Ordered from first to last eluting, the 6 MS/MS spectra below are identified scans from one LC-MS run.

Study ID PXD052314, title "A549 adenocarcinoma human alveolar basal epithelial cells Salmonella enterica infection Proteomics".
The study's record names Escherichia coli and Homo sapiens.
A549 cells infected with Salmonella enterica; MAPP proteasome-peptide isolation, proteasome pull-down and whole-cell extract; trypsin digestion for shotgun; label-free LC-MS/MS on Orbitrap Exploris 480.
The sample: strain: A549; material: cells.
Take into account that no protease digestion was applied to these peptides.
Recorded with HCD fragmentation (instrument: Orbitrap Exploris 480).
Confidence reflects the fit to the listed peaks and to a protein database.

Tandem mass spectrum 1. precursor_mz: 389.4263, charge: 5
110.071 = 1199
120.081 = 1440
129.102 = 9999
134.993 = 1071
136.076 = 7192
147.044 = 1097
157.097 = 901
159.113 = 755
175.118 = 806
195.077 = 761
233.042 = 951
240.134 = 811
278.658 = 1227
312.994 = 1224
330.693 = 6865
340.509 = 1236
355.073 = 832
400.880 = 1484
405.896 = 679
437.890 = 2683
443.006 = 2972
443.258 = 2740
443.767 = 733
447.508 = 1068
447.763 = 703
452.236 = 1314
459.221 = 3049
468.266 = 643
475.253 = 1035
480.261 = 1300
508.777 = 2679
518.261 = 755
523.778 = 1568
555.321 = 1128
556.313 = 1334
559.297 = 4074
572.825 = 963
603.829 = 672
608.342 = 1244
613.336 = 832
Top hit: GVEKKSVAKLQDERTVR (fairly confident, 90%)
Molecular formula: C82H147N27O27; Bonds covered: 7 of 16; Order not shown by the fragments: G1-V2, E3-V7, Q11-D12, E13-V16
Assignments:
* 175.12 = y1
* 330.69 = y5++
* 452.24 = y7++
* 508.78 = y8++
* 572.83 = y9++
* 608.34 = y10++
* 405.90 = y10+++
* 157.10 = b2
* 129.10 = a2

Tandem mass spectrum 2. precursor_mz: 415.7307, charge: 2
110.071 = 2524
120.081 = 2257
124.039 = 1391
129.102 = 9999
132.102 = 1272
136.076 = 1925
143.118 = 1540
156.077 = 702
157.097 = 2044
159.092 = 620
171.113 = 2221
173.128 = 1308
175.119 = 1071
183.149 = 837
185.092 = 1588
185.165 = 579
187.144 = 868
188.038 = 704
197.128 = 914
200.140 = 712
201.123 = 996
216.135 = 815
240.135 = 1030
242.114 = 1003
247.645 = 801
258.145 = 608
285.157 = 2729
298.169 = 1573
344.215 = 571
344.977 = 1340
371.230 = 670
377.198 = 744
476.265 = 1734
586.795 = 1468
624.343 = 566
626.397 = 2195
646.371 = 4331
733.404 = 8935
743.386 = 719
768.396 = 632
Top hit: PSGLVMAR (confident, 99%)
Molecular formula: C35H63N11O10S; Bonds covered: 6 of 7; Source protein: Dual specificity mitogen-activated protein kinase kinase 1 (MAP2K1, Q02750); Organism: Homo sapiens; Order not shown by the fragments: M6-A7
Assignments:
* 175.12 = y1
* 377.20 = y3
* 476.27 = y4
* 646.37 = y6
* 733.40 = y7
* 185.09 = b2
* 242.11 = b3
* 157.10 = a2
* 240.14 = internal SGL-H2O
* 258.15 = internal SGL

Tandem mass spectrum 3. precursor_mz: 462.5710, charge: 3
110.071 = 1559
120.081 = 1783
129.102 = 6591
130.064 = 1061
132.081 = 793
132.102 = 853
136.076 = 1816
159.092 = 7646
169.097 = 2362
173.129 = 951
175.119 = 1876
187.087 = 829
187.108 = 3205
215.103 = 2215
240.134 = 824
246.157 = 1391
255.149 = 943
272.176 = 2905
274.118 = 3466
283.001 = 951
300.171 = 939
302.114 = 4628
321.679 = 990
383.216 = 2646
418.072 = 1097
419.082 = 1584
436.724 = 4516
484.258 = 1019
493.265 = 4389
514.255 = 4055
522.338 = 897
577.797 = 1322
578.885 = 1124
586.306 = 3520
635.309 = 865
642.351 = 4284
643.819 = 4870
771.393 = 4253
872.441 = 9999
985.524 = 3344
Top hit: VDWLTEKMHAR (confident, 99%)
Molecular formula: C61H96N18O17S; Bonds covered: 9 of 10; Order not shown by the fragments: L4-T5
Assignments:
* 175.12 = y1
* 246.16 = y2
* 383.22 = y3
* 514.26 = y4
* 642.35 = y5
* 321.68 = y5++
* 771.39 = y6
* 985.52 = y8
* 493.27 = y8++
* 586.31 = y9++
* 643.82 = y10++
* 215.10 = b2
* 436.72 = b7++
* 484.26 = y8-H2O++
* 577.80 = y9-NH3++
* 635.31 = y10-NH3++
* 187.11 = a2
* 272.18 = internal WL-CO
* 274.12 = internal DW-CO
* 300.17 = internal WL
* 302.11 = internal DW
* 110.07 = imm(H)
* 159.09 = imm(W)

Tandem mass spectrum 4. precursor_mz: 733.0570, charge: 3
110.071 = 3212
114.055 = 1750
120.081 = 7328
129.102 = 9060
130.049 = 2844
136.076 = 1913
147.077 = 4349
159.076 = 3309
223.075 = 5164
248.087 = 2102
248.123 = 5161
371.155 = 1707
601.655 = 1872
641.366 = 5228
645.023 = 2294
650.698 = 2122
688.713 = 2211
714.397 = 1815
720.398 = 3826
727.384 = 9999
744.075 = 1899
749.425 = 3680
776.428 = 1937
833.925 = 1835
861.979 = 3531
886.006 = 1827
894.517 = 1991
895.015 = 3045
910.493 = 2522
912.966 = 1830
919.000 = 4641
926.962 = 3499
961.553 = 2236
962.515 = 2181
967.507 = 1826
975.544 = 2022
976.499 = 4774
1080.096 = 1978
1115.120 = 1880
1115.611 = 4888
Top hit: (ac)-AETVADTRRLITKPQNLND (fairly confident, 90%)
Molecular formula: C92H157N29O33; Bonds covered: 5 of 18; Source protein: Sorting nexin-3 (SNX3, O60493); Organism: Homo sapiens; Order not shown by the fragments: E2-K13, P14-Q15, N18-D19
Assignments:
* 248.09 = y2
* 114.06 = b1
* 749.43 = b13++
* 861.98 = b15++
* 919.00 = b16++
* 975.54 = b17++
* 776.43 = y13-NH3++
* 910.49 = b16-NH3++
* 727.38 = precursor-NH3+++

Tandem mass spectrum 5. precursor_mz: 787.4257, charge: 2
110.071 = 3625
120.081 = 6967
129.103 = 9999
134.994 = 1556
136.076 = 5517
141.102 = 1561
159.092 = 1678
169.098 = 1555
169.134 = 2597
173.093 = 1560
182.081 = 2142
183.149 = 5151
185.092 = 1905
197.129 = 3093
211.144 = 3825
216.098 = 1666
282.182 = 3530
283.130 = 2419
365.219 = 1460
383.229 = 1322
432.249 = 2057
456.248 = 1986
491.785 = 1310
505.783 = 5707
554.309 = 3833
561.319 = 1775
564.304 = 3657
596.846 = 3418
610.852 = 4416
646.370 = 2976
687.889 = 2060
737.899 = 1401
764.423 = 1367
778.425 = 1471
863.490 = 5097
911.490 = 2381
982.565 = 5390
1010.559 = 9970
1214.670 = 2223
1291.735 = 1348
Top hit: VPYPRIHFPLATY (fairly confident, 90%)
Molecular formula: C78H112N18O17; Bonds covered: 9 of 12; Order not shown by the fragments: P4-H7
Assignments:
* 182.08 = y1
* 283.13 = y2
* 564.30 = y5
* 1214.67 = y10
* 737.90 = y12++
* 197.13 = b2
* 863.49 = b7
* 432.25 = b7++
* 1010.56 = b8
* 505.78 = b8++
* 554.31 = b9++
* 610.85 = b10++
* 1291.74 = b11
* 646.37 = b11++
* 687.89 = b12-H2O++
* 169.13 = a2
* 982.57 = a8
* 778.43 = precursor-H2O++
* 173.09 = internal AT
* 183.15 = internal PL-CO
* 211.14 = internal PL
* 282.18 = internal PLA
* 383.23 = internal PLAT
* 764.42 = internal PYPRIH
* 110.07 = imm(H)
* 120.08 = imm(F)
* 136.08 = imm(Y)

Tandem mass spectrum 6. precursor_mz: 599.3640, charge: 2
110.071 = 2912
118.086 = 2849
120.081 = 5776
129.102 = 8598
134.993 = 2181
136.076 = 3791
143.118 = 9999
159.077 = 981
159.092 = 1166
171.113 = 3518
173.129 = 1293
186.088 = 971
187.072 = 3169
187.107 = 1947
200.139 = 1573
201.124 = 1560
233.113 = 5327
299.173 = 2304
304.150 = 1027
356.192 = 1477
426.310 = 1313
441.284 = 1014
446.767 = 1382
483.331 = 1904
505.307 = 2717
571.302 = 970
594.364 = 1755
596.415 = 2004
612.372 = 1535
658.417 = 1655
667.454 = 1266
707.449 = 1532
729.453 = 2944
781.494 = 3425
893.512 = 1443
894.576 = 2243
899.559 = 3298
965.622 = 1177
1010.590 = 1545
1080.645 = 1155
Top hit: GIQGLAKLIADV (confident, 99%)
Molecular formula: C54H96N14O16; Bonds covered: 9 of 11; Source protein: Flap endonuclease 1 (FEN1, P39748); Organism: Homo sapiens; Order not shown by the fragments: G1-I2, K7-L8
Assignments:
* 118.09 = y1
* 233.11 = y2
* 304.15 = y3
* 658.42 = y6
* 729.45 = y7
* 899.56 = y9
* 171.11 = b2
* 299.17 = b3
* 356.19 = b4
* 781.49 = b8
* 894.58 = b9
* 965.62 = b10
* 1080.65 = b11
* 441.28 = y9-H2O++
* 1010.59 = y10-NH3
* 505.31 = y10-H2O++
* 143.12 = a2
* 159.08 = internal AD-CO
* 186.09 = internal QG
* 187.07 = internal AD
* 200.14 = internal AK
* 426.31 = internal LAKL